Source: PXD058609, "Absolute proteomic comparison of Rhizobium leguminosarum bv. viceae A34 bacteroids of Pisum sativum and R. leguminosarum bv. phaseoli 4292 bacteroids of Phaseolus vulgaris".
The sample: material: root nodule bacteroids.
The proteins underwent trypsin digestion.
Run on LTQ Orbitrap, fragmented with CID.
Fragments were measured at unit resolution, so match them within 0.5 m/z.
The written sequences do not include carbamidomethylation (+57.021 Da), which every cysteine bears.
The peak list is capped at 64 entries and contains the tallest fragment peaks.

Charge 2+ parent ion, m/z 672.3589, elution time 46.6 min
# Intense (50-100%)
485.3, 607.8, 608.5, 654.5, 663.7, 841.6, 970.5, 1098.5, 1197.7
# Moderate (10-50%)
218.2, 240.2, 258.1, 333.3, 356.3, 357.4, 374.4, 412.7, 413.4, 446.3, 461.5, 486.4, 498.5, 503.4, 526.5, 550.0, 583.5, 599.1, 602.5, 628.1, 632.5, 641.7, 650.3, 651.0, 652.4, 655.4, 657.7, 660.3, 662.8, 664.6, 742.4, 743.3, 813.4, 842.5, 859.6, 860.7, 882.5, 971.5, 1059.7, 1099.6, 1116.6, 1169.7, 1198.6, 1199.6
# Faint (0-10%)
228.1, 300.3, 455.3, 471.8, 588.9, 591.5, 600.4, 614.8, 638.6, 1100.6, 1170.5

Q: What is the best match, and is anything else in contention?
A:
* ARQEWAVEQVK | almost certain

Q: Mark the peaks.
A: 356.3 (b3 or y3-H2O) | 374.4 (y3) | 485.3 (b4) | 503.4 (y4) | 550.0 (b9 2+ or y9-H2O 2+) | 602.5 (y5) | 663.7 (parent-H2O 2+) | 742.4 (b6) | 743.3 (b6 iso1) | 841.6 (b7) | 842.5 (b7 iso1) | 859.6 (y7) | 860.7 (y7 iso1) | 970.5 (b8) | 1098.5 (b9) | 1099.6 (b9 iso1) | 1116.6 (y9) | 1169.7 (a10) | 1197.7 (b10) | 1198.6 (b10 iso1)